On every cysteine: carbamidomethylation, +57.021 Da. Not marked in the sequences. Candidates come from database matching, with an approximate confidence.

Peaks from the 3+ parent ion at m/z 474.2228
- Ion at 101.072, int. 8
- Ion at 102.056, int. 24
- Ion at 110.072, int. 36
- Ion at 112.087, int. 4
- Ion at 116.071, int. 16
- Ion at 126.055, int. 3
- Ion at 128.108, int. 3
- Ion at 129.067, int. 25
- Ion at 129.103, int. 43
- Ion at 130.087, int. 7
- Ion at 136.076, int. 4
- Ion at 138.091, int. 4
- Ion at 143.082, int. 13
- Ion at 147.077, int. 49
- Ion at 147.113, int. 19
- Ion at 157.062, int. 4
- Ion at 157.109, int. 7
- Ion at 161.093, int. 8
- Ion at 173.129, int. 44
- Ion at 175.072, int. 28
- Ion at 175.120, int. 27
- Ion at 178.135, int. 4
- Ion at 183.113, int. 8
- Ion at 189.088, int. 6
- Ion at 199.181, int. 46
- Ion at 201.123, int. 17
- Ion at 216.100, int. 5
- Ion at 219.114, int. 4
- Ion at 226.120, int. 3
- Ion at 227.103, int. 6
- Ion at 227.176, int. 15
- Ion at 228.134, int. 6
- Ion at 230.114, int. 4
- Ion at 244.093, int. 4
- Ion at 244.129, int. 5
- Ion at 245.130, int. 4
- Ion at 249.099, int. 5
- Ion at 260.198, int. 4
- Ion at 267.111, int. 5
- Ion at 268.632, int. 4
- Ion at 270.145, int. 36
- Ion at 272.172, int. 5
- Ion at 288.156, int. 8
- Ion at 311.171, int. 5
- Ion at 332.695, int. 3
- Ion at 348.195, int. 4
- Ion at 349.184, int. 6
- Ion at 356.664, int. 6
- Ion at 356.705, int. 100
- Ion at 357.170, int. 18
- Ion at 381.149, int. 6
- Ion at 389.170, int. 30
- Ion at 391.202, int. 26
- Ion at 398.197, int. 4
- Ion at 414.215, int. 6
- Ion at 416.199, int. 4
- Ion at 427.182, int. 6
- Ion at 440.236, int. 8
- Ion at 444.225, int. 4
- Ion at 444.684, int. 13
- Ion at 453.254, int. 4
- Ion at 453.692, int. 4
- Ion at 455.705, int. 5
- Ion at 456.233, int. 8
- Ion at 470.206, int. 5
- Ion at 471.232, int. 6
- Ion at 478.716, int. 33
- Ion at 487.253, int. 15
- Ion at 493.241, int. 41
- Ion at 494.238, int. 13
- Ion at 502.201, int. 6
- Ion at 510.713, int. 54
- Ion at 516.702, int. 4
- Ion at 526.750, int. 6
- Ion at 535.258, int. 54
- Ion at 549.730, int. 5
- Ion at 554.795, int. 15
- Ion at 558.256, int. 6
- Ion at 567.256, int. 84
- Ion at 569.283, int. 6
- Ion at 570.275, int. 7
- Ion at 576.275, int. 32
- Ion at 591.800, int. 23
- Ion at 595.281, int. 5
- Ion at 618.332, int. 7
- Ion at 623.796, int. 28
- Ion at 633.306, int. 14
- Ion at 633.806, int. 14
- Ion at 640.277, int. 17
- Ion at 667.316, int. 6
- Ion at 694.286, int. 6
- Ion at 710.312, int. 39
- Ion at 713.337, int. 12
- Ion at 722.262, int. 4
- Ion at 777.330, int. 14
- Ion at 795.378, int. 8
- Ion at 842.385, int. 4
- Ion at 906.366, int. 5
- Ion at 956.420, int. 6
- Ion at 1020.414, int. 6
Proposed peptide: SSIINEHM(ox)GSSSR
Certainty: secure, 99%
Chemical formula: C55H93N19O23S | Error: +3.7 ppm | Intensity explained: 53% | Stretches of unproven order: G9-S10
Fragment assignments:
- 102.06: imm E
- 110.07: imm H
- 112.09: imm R-NH3
- 147.08: a2
- 157.06: b2-H2O
- 157.11: y1-H2O
- 175.07: b2
- 175.12: y1
- 270.15: b3-H2O
- 288.16: b3
- 349.18: y3
- 357.17: y7-CH4SO 2+
- 389.17: y7 2+
- 391.20: b7 2+
- 416.20: y11 3+
- 444.68: y8-H2O 2+
- 453.69: y8 2+
- 455.71: b8-H2O 2+
- 478.72: y9-CH4SO 2+
- 493.24: y5
- 494.24: int. INEH
- 502.20: y9-NH3 2+
- 510.71: y9 2+
- 535.26: y10-CH4SO 2+
- 558.26: y10-H2O 2+
- 567.26: y10 2+
- 576.28: y6-CH4SO
- 591.80: y11-CH4SO 2+
- 623.80: y11 2+
- 640.28: y6
- 667.32: y12 2+
- 713.34: y7-CH4SO
- 777.33: y7
- 906.37: y8
- 956.42: y9-CH4SO
- 1020.41: y9

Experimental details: Sample from Homo sapiens. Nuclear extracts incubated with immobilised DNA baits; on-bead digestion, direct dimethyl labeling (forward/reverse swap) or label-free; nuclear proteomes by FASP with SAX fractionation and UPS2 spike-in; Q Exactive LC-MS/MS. Sample details: treatment: SP1 motif DNA; method: label-free; reduction/alkylation: TCEP and MMTS. Proteolytic enzyme: trypsin. Peptide fragmentation: HCD.